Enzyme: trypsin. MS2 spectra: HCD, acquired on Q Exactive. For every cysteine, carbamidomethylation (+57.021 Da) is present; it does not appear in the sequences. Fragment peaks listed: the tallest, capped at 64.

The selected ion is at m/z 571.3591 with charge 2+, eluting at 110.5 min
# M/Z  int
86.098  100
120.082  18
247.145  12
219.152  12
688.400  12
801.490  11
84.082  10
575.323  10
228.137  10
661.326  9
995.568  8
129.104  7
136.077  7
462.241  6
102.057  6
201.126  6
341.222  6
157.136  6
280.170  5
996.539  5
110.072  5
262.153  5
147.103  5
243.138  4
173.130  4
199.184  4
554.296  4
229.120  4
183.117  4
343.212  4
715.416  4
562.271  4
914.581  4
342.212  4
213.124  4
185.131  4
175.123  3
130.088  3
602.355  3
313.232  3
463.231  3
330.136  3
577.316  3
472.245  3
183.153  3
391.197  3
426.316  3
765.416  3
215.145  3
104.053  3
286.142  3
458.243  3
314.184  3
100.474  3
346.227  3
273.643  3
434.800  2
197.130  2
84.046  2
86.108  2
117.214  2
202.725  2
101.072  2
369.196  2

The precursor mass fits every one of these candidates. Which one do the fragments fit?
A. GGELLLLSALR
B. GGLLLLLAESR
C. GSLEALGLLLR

Candidate B: GGLLLLLAESR.

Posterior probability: 0.99
Peak identities: {"E-H2O immonium": 84.046, "L/I immonium": 86.098, "E immonium": 102.057, "y1": 175.123, "b3": 228.137, "y2": 262.153, "b4": 341.222, "y3": 391.197, "y4": 462.241, "y5": 575.323, "y6": 688.400, "y7": 801.490, "y8": 914.581}